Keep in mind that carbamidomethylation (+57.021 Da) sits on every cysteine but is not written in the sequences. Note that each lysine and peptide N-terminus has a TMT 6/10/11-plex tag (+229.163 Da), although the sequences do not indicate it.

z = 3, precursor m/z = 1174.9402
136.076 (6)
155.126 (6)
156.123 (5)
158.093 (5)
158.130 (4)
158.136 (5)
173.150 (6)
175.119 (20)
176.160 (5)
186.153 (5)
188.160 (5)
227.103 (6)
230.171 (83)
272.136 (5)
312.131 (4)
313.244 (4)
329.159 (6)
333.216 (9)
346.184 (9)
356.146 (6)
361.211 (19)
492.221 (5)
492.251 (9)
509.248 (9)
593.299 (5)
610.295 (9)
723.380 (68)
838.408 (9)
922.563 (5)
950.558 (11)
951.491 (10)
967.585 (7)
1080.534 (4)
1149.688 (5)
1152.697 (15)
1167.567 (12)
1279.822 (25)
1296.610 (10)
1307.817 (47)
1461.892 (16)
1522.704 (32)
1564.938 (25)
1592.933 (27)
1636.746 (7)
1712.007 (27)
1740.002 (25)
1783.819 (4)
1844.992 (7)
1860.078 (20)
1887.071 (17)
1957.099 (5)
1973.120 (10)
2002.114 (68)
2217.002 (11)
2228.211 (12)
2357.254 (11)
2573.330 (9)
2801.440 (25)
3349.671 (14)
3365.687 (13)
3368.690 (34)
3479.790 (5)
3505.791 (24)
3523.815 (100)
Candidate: MMTKKPGMFFNPEESELDLTYGNR 99%
Theoretical neutral mass: 3521.7966 Da | Bond coverage: 20 of 23 | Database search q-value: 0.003 | Protein match: Glucose-6-phosphate 1-dehydrogenase (G6PD, P11413) | Organism: Homo sapiens | Neutral mass: 3521.799 Da | Order taken from the database: P6-G7, P12-E13, G22-N23
Explained peaks: 175.119 is y1 | 346.184 is y3 | 509.248 is y4 | 610.295 is y5 | 723.380 is y6 | 838.408 is y7 | 951.491 is y8 | 1080.534 is y9 | 1167.567 is y10 | 1296.610 is y11 | 1522.704 is y13 | 1636.746 is y14 | 1783.819 is y15 | 361.211 is b1 | 492.251 is b2 | 593.299 is b3 | 950.558 is b4 | 1307.817 is b5 | 1461.892 is b7 | 1592.933 is b8 | 1740.002 is b9 | 1887.071 is b10 | 158.093 is y1-NH3 | 272.136 is y2-NH3 | 329.159 is y3-NH3 | 492.221 is y4-NH3 | 333.216 is a1 | 922.563 is a4 | 1279.822 is a5 | 1564.938 is a8 | 1712.007 is a9 | 227.103 is internal PE | 356.146 is internal PEE | 136.076 is Y immonium | 230.171 is tag ion

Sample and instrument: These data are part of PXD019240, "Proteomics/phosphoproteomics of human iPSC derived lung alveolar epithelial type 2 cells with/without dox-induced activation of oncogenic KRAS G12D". Material from Homo sapiens was analysed. The digestion used trypsin. Instrument used: Q Exactive HF-X. Note that fragments of known charge are reported as if singly charged.